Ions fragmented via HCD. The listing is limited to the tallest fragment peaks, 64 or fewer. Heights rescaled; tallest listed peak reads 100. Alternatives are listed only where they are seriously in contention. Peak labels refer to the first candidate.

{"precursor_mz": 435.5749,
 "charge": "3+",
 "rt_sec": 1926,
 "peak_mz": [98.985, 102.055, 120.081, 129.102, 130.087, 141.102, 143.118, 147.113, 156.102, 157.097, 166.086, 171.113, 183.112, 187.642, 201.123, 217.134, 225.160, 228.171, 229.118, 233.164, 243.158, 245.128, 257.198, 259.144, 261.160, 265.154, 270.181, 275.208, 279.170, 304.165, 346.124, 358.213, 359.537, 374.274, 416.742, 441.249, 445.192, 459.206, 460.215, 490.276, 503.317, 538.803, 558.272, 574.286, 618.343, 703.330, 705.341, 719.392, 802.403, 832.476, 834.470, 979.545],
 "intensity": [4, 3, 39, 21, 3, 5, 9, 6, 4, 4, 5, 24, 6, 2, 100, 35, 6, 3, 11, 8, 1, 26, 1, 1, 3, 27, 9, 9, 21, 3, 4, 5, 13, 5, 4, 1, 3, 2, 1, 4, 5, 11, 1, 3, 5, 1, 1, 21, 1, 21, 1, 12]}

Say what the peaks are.
y1 +K = 147.113, y2 +K = 275.208, y3 +V = 374.274, y3(2+) = 187.642, y4 +E = 503.317, y5 +D = 618.343, y6 +T = 719.392, y7 +I = 832.476, y7(2+) = 416.742, y8 +F = 979.545, y8(2+) = 490.276, y9(2+) +P = 538.803, y9(3+) = 359.537, b2 +DL = 229.118, b7 = 802.403, y1-H2O = 129.102, y1-NH3 = 130.087, y2-H2O = 257.198, y4-H2O(2+) = 243.158, a2 = 201.123, internal PF-CO = 217.134, internal VK = 228.171, internal FI-CO = 233.164, internal PF = 245.128, internal FI = 261.160, internal TDE = 346.124, internal LPF = 358.213, internal TDEV = 445.192, internal ITDE = 459.206, internal PFITD = 574.286, internal PFITDE = 703.330, imm E = 102.055, imm F = 120.081

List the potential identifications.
{"DLPFITDEVKK": "99%"}